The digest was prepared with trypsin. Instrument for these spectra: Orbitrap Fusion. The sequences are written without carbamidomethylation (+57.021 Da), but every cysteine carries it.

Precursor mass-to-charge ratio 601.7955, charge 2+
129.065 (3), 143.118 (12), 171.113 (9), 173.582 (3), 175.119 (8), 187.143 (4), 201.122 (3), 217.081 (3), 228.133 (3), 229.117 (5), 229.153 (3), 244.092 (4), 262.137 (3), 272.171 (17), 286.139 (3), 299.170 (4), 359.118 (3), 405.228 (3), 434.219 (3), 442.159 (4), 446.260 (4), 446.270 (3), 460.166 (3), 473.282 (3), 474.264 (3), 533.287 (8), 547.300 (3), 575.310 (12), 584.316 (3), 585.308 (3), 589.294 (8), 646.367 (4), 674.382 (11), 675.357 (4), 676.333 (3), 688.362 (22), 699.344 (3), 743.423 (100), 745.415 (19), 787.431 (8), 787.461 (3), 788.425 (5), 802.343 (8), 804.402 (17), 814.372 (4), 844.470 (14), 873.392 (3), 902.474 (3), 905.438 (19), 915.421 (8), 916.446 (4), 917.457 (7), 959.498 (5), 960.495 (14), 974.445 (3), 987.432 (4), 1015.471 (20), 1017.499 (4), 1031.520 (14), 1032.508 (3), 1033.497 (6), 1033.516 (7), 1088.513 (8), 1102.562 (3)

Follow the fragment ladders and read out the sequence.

Precursor m/z 601.7955, charge 2+, neutral mass 1201.576 Da.

The y ions, taken from the C-terminus, build up from water plus a proton (19.018):
y1 175.119: +156.101 = R
y3 405.228: +230.109 = a gap that could be E + T, or M + V
y4 533.287: +128.059 = Q
y5 646.367: +113.080 = L/I
y6 743.423: +97.056 = P
y7 844.470: +101.047 = T
y8 959.498: +115.028 = D
Interval from the last y ion to the full peptide (MH+): 243.09 = a gap that could be D + Q, or E + N, or G + W

b ladder, read from the N-terminal end, beginning with a proton (1.007):
b 129.065: +128.058 = a gap that could be Q, or A + G
b 244.092: +115.027 = D
b 359.118: +115.026 = D
b 460.166: +101.048 = T

From these steps alone: <128.058>DDTPLQ<230.109>R. Each L may be isoleucine.

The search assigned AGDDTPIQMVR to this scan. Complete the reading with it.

Gap 128.058 -> AG (128.059)
Gap 230.109 -> MV (230.109)
Its calculated mass is 1201.576 Da, and the precursor gives 1201.576.

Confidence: 99%
Fragment ions:
y6	743.423
y7	844.470
y4	533.287
y1	175.119
y8	959.498
b3	244.092
y5	646.367
b5-18	442.159
y3	405.228
b2	129.065
b5	460.166
b4	359.118